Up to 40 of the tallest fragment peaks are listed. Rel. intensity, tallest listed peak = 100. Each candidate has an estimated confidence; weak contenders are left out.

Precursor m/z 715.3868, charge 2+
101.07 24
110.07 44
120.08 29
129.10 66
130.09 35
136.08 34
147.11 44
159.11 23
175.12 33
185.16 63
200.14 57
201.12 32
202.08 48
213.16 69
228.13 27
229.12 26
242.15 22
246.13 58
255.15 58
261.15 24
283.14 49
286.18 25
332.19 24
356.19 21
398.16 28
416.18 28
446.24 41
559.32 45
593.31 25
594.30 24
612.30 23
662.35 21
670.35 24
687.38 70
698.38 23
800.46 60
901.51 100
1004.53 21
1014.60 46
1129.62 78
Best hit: GGSVDLTIQLNNAK
Est. probability: 99%
Competing matches: none close
Modified residues: none | Molecular formula: C60H104N18O22 | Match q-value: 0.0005 | From protein: Oxysterol-binding protein (PSYICH_LOCUS3140, A0A9P0CLG6) | Protein positions: 307-320 | Observed mass: 1428.759 Da
Interpreted peaks:
101.07 24 Imm-Q
110.07 44 ?
120.08 29 ?
129.10 66 y1-H2O
130.09 35 y1-NH3
136.08 34 ?
147.11 44 y1
159.11 23 ?
175.12 33 ?
185.16 63 ?
200.14 57 y2-H2O
201.12 32 y2-NH3
202.08 48 b3
213.16 69 ?
228.13 27 internal LN
229.12 26 internal DL
242.15 22 internal IQ
246.13 58 ?
255.15 58 ?
261.15 24 ?
283.14 49 b4-H2O
286.18 25 ?
332.19 24 y3
356.19 21 internal QLN
398.16 28 b5-H2O
416.18 28 b5
446.24 41 y4
559.32 45 y5
593.31 25 ?
594.30 24 ?
612.30 23 b7-H2O
662.35 21 ?
670.35 24 y6-NH3
687.38 70 y6
698.38 23 ?
800.46 60 y7
901.51 100 y8
1004.53 21 ?
1014.60 46 y9
1129.62 78 y10

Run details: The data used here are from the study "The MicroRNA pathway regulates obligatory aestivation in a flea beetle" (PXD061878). Material from Psylliodes chrysocephalus was analysed. Protein cleavage by trypsin. The measurements used Q Exactive as the mass spectrometer and HCD for fragmentation.